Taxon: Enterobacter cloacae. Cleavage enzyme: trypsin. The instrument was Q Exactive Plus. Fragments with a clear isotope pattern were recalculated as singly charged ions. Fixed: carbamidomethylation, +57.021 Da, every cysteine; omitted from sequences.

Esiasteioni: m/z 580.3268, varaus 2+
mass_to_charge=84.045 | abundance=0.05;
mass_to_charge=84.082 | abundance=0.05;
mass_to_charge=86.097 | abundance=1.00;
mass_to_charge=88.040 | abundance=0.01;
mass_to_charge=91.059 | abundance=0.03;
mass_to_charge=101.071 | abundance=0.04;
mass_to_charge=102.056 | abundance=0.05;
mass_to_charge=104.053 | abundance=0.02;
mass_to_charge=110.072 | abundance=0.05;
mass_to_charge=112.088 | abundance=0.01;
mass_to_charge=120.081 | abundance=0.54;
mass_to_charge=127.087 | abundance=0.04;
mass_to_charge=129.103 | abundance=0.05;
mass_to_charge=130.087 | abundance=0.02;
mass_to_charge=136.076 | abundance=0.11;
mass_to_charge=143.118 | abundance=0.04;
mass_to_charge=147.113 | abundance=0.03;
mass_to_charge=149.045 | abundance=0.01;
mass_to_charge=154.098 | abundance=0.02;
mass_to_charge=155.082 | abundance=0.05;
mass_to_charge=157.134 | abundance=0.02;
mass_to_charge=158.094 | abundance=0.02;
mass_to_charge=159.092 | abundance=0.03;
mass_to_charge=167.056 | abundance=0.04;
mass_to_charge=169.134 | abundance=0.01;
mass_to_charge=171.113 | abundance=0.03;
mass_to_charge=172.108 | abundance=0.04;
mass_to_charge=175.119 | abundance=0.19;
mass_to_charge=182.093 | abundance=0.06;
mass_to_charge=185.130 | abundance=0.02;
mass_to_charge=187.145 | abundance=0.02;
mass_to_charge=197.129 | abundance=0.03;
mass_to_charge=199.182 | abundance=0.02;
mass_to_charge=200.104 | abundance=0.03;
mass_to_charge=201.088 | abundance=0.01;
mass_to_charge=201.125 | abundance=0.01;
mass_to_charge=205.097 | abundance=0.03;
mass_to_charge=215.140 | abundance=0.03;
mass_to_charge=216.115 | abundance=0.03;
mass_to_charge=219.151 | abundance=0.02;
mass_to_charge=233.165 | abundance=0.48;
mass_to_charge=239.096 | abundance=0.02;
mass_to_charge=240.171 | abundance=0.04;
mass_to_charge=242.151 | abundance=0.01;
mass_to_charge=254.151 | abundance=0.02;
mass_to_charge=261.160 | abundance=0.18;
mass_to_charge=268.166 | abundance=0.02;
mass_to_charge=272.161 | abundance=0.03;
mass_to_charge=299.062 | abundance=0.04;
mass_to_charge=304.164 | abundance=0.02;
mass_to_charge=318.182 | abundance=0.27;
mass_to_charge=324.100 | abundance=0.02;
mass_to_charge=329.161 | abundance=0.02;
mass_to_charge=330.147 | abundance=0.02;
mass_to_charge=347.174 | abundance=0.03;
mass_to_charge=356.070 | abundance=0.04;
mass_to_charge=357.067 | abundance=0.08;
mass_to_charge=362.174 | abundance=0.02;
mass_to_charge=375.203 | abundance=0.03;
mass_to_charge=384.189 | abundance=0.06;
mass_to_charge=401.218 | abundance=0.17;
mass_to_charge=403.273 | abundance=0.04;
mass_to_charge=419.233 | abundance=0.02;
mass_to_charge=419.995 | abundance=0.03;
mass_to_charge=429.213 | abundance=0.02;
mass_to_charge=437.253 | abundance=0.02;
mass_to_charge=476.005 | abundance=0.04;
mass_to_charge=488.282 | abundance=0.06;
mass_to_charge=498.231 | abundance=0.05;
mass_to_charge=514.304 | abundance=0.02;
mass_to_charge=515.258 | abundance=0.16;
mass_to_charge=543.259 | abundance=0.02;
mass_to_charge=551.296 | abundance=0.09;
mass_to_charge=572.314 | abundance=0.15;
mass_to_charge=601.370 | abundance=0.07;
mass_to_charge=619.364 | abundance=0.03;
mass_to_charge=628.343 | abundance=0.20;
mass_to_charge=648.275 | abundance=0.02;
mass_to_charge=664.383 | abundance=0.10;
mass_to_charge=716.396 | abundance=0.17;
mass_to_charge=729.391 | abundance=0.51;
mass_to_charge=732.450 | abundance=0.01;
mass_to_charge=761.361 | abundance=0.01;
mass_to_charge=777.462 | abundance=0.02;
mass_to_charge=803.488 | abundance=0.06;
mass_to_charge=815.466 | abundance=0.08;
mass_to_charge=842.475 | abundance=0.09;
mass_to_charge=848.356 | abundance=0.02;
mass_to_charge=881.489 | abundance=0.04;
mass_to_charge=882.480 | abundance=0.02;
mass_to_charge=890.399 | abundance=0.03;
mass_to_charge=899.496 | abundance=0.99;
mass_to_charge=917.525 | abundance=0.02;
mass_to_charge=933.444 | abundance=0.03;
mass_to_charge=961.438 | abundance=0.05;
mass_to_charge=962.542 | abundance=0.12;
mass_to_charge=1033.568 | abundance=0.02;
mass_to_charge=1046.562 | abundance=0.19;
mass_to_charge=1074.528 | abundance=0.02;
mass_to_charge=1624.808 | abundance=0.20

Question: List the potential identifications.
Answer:
1. LFGLTINPER 0.99

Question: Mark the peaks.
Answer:
84.045	immonium E-H2O
86.097	immonium L/I
102.056	immonium E
112.088	immonium R-NH3
120.081	immonium F
143.118	int(GL-CO)
158.094	y1-NH3+
171.113	int(GL)
175.119	y1+
187.145	int(LT-CO)
197.129	int(LT-H2O)
205.097	int(FG)
215.140	int(LT)
233.165	a2+
254.151	int(GLT-H2O)
261.160	b2+
272.161	int(GLT)
304.164	y2+
318.182	b3+
384.189	y3-NH3+
401.218	y3+
419.233	int(FGLT)
498.231	y4-NH3+
514.304	b5-H2O+
515.258	y4+
628.343	y5+
729.391	y6+
842.475	y7+
881.489	y8-H2O+
899.496	y8+
1046.562	y9+